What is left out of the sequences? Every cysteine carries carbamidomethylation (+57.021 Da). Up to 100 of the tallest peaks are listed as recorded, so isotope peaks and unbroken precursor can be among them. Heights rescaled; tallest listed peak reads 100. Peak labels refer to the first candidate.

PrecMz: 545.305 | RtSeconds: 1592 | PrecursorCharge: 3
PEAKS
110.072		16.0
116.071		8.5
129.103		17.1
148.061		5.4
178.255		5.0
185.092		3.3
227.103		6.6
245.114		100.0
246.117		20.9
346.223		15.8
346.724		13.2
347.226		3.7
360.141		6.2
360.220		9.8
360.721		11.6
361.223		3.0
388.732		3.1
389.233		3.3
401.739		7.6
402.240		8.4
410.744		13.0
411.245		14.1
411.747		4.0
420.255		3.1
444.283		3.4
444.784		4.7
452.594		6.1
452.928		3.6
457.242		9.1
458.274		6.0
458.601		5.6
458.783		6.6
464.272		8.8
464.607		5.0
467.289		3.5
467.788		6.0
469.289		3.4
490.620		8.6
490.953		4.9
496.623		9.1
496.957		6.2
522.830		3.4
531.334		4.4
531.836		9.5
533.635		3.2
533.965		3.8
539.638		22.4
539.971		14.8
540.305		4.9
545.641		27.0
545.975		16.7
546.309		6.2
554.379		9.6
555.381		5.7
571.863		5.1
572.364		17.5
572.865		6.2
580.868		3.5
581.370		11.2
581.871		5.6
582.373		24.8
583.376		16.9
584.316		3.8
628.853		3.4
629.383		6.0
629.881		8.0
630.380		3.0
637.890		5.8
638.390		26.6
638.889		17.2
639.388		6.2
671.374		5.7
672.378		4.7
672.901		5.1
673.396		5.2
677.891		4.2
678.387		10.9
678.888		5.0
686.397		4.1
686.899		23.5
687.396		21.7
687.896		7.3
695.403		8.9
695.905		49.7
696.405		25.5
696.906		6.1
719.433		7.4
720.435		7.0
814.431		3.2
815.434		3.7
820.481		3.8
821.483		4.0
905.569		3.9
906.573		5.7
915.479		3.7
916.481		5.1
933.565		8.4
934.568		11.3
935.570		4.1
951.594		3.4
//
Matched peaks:
ion	m/z
y(1) +E	148.06
y(2) +P	245.11
y(3) +D	360.14
y(7)	814.43
y(8) +T	915.48
b(5)	469.29
b(6) +I	582.37
b(7) +H	719.43
b(7) 2+	360.22
b(8) +T	820.48
b(8) 2+	410.74
b(9) +I	933.57
b(9) 2+	467.29
b(10) 2+ +K	531.33
b(11) 2+ +V	580.87
b(12) 2+ +N	637.89
b(13) 2+ +D	695.40
y(2)-H2O	227.10
b(8)-H2O 2+	401.74
b(11)-H2O 2+	571.86
b(13)-H2O 2+	686.40
a(6)	554.38
a(9)	905.57
internal-KVND	457.24
Imm-H	110.07
y(2) isotope	246.12
a(6) isotope	555.38
b(6) isotope	583.38
b(7) isotope	720.44
b(8) isotope	821.48
Leading candidate: AARLGIHTIKVNDPE
Conf.: 0.99
PTMs: none | Formula: C71H120N22O22 | Cleavages seen: 10 of 14 | Organism: Homo sapiens | Observed mass: 1632.893 Da | Stretches of unproven order: A1-G5

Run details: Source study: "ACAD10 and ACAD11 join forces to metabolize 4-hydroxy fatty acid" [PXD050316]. The origin of the sample is Homo sapiens. The study examines how ACAD10 and ACAD11 metabolize 4-hydroxy fatty acids and how ACAD10 is internally cleaved during maturation. This dataset contains proteomic analysis of HA-tagged ACAD10 pulled down from HepG2 cells, used to map the internal cleavage site of ACAD10 by searching with trypsin or GluC (semi-specific) digestion settings. The digestion used Glu-C. Fragment spectra were generated by HCD and measured on Orbitrap Fusion Lumos.